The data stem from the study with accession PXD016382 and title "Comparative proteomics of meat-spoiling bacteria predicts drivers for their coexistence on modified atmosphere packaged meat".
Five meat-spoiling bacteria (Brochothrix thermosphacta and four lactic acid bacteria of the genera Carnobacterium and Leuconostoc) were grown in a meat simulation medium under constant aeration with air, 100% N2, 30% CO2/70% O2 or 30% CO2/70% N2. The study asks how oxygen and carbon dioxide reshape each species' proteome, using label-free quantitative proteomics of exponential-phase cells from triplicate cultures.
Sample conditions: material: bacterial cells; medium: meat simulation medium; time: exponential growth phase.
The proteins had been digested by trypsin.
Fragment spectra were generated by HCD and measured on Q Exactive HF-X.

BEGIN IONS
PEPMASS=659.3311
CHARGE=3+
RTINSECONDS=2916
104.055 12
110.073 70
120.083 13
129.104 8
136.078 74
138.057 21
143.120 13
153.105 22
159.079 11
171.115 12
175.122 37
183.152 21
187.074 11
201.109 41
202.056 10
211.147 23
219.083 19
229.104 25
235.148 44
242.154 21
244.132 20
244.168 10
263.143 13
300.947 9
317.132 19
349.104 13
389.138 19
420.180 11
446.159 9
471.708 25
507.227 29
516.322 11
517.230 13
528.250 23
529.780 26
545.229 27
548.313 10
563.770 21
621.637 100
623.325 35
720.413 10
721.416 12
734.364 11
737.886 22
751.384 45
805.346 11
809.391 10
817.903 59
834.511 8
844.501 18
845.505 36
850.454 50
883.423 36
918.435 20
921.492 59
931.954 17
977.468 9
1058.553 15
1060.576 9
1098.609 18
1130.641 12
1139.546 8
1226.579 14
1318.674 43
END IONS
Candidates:
1) IPMC[Carbamidomethyl]GVPYHAVQGYIDR: very strong, 99%
Molecular formula: C88H134N24O24S2; Calculated monoisotopic mass: 1974.9444 Da; Mass error: +13.7 ppm; Matched intensity: 67%; Backbone bonds with an ion: 11 of 16; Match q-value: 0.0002; Source protein: DNA mismatch repair protein MutS (mutS, A0A1D2LYB1); Stretches of unproven order: G5-V6, P7-Y8, G13-D16
Identified fragments:
104.06: imm. M
110.07: imm. H
136.08: imm. Y
143.12: int AV-CO
171.12: int AV
175.12: y1
183.15: a2
201.11: int PM-CO
211.15: b2
229.10: int PM
317.13: int C[Carbamidomethyl]GV
349.10: int MC[Carbamidomethyl]G
389.14: int PMC[Carbamidomethyl]
446.16: int PMC[Carbamidomethyl]G
528.25: b9++
529.78: y9++
545.23: int PMC[Carbamidomethyl]GV
563.77: b10++
621.64: y16+++
623.33: y5
734.36: y6-NH3
737.89: y13++
751.38: y6
809.39: y14-NH3++
817.90: y14++
850.45: y7
883.42: y15++
918.44: b8
921.49: y8
931.95: y16++
1058.55: y9
1318.67: y11